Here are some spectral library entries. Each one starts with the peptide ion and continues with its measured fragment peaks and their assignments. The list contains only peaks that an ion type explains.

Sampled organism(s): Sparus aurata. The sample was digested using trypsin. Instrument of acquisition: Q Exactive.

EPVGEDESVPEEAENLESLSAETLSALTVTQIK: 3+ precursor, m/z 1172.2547
260.196: 0.11 y2
356.143: 0.12 internal PEE
370.243: 0.06 y3-H2O
383.190: 0.08 b4
388.254: 0.09 y3
427.179: 0.09 internal PEEA
489.301: 0.41 y4
494.223: 0.21 b5-H2O
498.215: 0.06 internal PVGED
556.222: 0.13 internal PEEAE
588.369: 0.14 y5
609.248: 0.12 b6-H2O
627.260: 0.09 b6
670.263: 0.16 internal PEEAEN
689.416: 0.31 y6
738.288: 0.09 b7-H2O
802.499: 0.21 y7
825.323: 0.09 b8-H2O
843.336: 0.10 b8
873.537: 0.23 y8
914.402: 0.08 a9
924.389: 0.38 b9-H2O
942.401: 1.00 b9
960.568: 0.48 y9
1073.653: 0.15 y10
1174.700: 0.20 y11
1297.531: 0.06 b12
1303.742: 0.22 y12
1368.567: 0.06 b13
1374.779: 0.17 y13
1461.815: 0.27 y14
1661.928: 0.11 y16
Probability correct: 0.90

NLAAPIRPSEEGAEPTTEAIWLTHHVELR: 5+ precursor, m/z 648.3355
228.133: 1.00 b2
282.144: 0.24 b3-NH3
288.202: 0.39 y2
299.170: 0.64 b3
500.233: 0.18 internal PTTEA
516.313: 0.19 y4
595.822: 0.39 y9++
601.654: 0.41 y15+++
601.988: 0.53 y15+++ iso1
652.365: 0.24 y10++
652.866: 0.25 y10++ iso1
653.370: 0.48 y5
687.883: 0.26 y11++
752.403: 0.22 y12++
790.431: 0.29 y6
802.928: 0.44 y13++
853.448: 0.34 y14++
891.474: 0.58 y7
901.978: 0.88 y15++
1004.560: 0.33 y8
1190.640: 0.53 y9
Probability correct: 0.90